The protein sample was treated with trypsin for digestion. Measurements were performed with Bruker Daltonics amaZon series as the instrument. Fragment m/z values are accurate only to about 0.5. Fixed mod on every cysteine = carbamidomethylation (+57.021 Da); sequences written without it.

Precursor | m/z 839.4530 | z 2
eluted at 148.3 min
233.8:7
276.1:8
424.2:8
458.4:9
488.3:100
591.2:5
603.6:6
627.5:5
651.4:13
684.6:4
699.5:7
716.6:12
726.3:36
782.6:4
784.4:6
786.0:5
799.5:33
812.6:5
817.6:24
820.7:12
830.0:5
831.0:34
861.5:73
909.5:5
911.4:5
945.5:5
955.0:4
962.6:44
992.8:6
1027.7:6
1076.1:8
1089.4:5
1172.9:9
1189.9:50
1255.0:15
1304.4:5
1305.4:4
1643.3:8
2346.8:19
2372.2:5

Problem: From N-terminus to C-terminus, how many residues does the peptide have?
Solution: 14 residues in total.

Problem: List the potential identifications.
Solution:
* ILFDNLTPLYPDEK (0.99)

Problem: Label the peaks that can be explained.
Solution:
m/z 276.1: y2
m/z 488.3: y4
m/z 651.4: y5
m/z 699.5: b6-NH3
m/z 716.6: b6
m/z 726.3: y12++
m/z 799.5: b7-H2O
m/z 817.6: b7
m/z 861.5: y7
m/z 945.5: y8-NH3
m/z 962.6: y8
m/z 1027.7: b9
m/z 1172.9: b10-H2O
m/z 1189.9: y10